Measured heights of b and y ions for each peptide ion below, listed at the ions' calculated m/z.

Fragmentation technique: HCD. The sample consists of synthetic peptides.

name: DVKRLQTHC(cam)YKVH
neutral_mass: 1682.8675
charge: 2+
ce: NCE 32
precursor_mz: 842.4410
mz_array: [156.077,255.145,383.240,499.299,546.303,569.793,651.325,715.372,740.441,764.906,784.928,841.489,978.548,1138.579,1429.737,1528.805]
intensity_array: [80,30,9,5,7,15,30,75,8,100,16,5,12,5,12,8]
ion: ["y_1","y_2","y_3","b_4","y_4","b_9++","b_10++","b_11++","b_6","b_12++","y_12++","b_7","b_8","b_9","b_11","b_12"]

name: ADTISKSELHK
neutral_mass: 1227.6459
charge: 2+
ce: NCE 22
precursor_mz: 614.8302
mz_array: [147.113,284.172,288.119,397.256,521.798,541.777,613.330,741.425,828.457,832.405,945.489,1082.548]
intensity_array: [22,12,20,12,100,59,28,17,44,13,19,22]
ion: ["y_1","y_2","b_3","y_3","y_9++","b_10++","y_5","y_6","y_7","b_8","b_9","b_10"]

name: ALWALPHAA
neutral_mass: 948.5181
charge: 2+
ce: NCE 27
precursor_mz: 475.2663
mz_array: [161.092,185.128,298.151,371.208,383.206,395.204,439.748,442.245,508.288,555.329,579.325,765.404,878.488]
intensity_array: [3,29,20,23,57,100,4,12,41,2,75,79,1]
ion: ["y_2","b_2","y_3","b_3","y_7++","y_4","y_8++","b_4","y_5","b_5","y_6","y_7","y_8"]

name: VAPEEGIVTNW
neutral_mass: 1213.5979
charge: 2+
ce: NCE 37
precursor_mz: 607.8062
mz_array: [171.113,205.097,319.140,420.188,526.251,583.272,696.356]
intensity_array: [32,100,40,11,91,16,20]
ion: ["b_2","y_1","y_2","y_3","b_5","b_6","b_7"]